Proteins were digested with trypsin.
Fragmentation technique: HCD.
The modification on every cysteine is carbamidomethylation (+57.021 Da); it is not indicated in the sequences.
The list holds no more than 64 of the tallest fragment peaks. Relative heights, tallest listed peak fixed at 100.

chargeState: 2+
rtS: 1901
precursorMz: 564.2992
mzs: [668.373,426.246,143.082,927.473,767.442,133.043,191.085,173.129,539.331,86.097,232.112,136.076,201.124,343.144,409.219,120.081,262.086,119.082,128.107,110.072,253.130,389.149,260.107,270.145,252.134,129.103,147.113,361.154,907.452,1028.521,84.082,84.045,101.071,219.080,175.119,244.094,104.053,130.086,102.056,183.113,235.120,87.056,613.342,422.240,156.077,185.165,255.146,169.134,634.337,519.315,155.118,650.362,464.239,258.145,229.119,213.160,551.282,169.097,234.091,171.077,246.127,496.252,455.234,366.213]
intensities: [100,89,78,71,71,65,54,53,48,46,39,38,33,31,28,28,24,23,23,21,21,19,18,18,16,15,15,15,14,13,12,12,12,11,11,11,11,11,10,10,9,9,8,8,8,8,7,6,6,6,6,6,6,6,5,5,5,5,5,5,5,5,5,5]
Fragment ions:
84.045 → immonium E-H2O
86.097 → immonium L/I
102.056 → immonium E
133.043 → immonium C(cam)
173.129 → a2
175.119 → y1
183.113 → b2-H2O
201.124 → b2
229.119 → int VE
232.112 → int CV-CO
234.091 → int TC-CO
252.134 → int PGP
255.146 → y2-NH3
260.107 → int CV
262.086 → int TC
343.144 → b3-H2O
361.154 → b3
389.149 → int CVE
409.219 → y4-NH3
426.246 → y4
455.234 → y8-H2O(2+)
464.239 → y8(2+)
539.331 → y5
650.362 → y6-H2O
668.373 → y6
767.442 → y7
927.473 → y8
1028.521 → y9
Top candidate: VTCVELPGPR, 99%
Mods: only the fixed ones; Molecular formula: C48H82N14O15S; Monoisotopic mass: 1126.5805 Da; Bond coverage: 7 of 9